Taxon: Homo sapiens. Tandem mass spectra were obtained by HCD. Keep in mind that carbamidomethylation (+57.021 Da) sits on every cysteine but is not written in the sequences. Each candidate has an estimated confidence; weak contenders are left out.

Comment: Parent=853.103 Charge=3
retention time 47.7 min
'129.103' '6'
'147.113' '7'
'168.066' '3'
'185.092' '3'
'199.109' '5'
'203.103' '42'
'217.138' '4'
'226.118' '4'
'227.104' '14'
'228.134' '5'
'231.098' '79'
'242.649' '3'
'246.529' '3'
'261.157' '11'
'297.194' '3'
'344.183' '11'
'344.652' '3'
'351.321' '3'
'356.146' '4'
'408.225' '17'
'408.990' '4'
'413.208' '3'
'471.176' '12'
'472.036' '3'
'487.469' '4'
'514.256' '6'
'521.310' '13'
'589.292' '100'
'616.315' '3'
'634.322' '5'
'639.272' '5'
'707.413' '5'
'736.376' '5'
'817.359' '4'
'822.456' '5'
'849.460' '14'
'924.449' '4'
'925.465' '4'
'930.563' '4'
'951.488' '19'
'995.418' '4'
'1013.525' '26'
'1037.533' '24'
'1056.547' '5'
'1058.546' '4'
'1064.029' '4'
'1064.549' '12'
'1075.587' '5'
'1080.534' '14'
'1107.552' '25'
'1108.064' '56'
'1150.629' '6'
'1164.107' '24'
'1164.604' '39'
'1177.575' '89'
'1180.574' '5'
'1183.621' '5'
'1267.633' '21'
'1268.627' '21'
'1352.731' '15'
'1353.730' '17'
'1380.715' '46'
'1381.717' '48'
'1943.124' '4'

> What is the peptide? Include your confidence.
TEISTPRPSSPGGLPEEDSVLFNK
P(correct): 99%

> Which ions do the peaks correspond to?
m/z 147.113: y1
m/z 261.157: y2
m/z 408.225: y3
m/z 521.310: y4
m/z 707.413: y6
m/z 951.488: y8
m/z 1080.534: y9
m/z 1177.575: y10
m/z 589.292: y10(2+)
m/z 1013.525: y19(2+)
m/z 1064.029: y20(2+)
m/z 1107.552: y21(2+)
m/z 1164.107: y22(2+)
m/z 231.098: b2
m/z 344.183: b3
m/z 1056.547: b10
m/z 1267.633: b13
m/z 634.322: b13(2+)
m/z 1380.715: b14
m/z 129.103: y1-H2O
m/z 413.208: b4-H2O
m/z 514.256: b5-H2O
m/z 203.103: a2
m/z 185.092: internal PS
m/z 199.109: internal TP
m/z 227.104: internal PE
m/z 228.134: internal GGL
m/z 356.146: internal PEE
m/z 471.176: internal PEED
m/z 1164.604: y22(2+) 13C
m/z 1268.627: b13 13C
m/z 1381.717: b14 13C

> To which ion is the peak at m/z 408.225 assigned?
m/z 408.225 = y3; the last 3 residues (FNK), charge 1+.

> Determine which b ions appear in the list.
b2, b3, b10, b13 and b14.

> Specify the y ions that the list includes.
y1, y2, y3, y4, y6, y8, y9, y10, y19, y20, y21 and y22.

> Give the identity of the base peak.
It is y10(2+) at m/z 589.292: the last 10 residues (PEEDSVLFNK), charge 2+.